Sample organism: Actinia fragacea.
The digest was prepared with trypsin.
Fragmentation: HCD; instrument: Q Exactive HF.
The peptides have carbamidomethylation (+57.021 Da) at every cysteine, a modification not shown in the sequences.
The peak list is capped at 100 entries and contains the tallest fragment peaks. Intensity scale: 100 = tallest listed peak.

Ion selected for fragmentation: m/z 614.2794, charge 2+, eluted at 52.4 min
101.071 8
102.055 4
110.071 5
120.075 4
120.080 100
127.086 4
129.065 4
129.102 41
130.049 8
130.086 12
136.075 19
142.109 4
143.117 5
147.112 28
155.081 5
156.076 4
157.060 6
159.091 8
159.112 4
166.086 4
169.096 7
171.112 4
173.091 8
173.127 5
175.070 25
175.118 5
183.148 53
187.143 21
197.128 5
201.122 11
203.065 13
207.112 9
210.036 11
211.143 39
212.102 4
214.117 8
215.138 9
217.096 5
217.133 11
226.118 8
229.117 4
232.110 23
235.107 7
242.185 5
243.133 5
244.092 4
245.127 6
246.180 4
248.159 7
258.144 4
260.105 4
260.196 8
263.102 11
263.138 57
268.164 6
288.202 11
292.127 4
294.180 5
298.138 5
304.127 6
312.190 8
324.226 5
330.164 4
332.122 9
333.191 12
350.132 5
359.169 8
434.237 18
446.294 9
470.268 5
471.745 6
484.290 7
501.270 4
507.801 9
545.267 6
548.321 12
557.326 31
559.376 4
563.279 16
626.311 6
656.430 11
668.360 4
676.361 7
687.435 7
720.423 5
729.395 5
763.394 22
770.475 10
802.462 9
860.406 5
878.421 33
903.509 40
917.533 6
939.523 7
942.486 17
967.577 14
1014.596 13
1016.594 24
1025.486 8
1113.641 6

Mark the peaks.
147.11 = y1+ +K, 333.19 = y2+ +W, 434.24 = y3+ +T, 563.28 = y4+ +E, 676.36 = y5+ +I, 763.39 = y6+ +S, 878.42 = y7+ +D, 1025.49 = y8+ +F, 203.07 = b2+ +DS, 350.13 = b3+ +F, 129.10 = y1-H2O+, 130.09 = y1-NH3+, 545.27 = y4-H2O+, 860.41 = y7-H2O+, 332.12 = b3-H2O+, 175.07 = a2+, 330.16 = int SIE, 102.06 = immonium E, 120.08 = immonium F, 159.09 = immonium W

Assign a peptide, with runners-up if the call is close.
DSFDSIETWK (confident)

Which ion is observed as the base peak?
m/z 120.080 is immonium F: the immonium ion of phenylalanine.

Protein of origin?
Ras-related protein Rab-23 (LOC116296373, A0A6P8HV02, Actinia tenebrosa), residues 95 to 104.

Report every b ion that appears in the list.
b2 and b3.